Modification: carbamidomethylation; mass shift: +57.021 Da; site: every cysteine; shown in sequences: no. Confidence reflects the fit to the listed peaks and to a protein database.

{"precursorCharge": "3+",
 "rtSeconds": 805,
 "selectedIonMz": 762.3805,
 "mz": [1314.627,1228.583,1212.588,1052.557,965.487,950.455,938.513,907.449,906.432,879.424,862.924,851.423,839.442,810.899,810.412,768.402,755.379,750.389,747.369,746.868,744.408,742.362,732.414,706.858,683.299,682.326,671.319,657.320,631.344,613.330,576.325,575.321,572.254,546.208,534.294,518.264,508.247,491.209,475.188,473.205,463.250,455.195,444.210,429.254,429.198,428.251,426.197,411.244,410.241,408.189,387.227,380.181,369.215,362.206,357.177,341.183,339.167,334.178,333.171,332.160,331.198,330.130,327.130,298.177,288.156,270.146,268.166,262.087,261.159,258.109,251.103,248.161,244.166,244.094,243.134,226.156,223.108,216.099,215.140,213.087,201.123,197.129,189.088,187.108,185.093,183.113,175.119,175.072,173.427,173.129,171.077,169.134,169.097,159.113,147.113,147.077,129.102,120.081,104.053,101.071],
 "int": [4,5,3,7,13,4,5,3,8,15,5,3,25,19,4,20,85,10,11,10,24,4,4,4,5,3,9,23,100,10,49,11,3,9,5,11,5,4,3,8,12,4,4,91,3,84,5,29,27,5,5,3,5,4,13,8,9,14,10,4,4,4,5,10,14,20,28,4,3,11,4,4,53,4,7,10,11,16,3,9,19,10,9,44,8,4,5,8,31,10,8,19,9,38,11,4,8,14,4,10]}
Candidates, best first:
* VSVTSSSQPVTCNVAHPATNTK | confident, 99%
Mods: only the fixed ones
Elemental formula: C94H157N29O35S
Backbone bonds with an ion: 18 of 21
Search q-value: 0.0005
Measured neutral mass: 2284.120 Da
Termini: one end was not made by the enzyme
Assigned peaks: y1 at 147.113 | y2 at 248.161 | y3 at 362.206 | y4 at 463.250 | y5 at 534.294 | y6 at 631.344 | y7 at 768.402 | y8 at 839.442 | y9 at 938.513 | y10 at 1052.557 | y11 at 1212.588 | y12^2+ at 657.320 | y13^2+ at 706.858 | y14^2+ at 755.379 | y16^2+ at 862.924 | y17^2+ at 906.432 | b2 at 187.108 | b4 at 387.227 | y1-H2O at 129.102 | y6-H2O at 613.330 | y7-H2O at 750.389 | y10-NH3^2+ at 518.264 | y14-NH3^2+ at 746.868 | y15-H2O^2+ at 810.412 | y15-NH3^2+ at 810.899 | b2-H2O at 169.097 | b3-H2O at 268.166 | b4-H2O at 369.215 | a2 at 159.113 | int(PAT) at 270.146 | int(SVT) at 288.156 | int(PVT) at 298.177 | int(PVTCN) at 572.254 | int(PVTCNV) at 671.319 | imm Q at 101.071 | y14-NH3^2+ 13C at 747.369

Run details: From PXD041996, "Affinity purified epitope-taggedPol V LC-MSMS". In terms of species, the sample is from Arabidopsis thaliana. Recorded for this sample: strain: T87 cell line; material: cultured cells; genotype: stably expressing 3xFLAG-10xHis-NRPE1 and GFP; extract: anti-FLAG affinity purified Pol V complex; medium: JPL3 medium. Proteins were proteolysed with trypsin. Instrument: Q Exactive (fragmentation by HCD).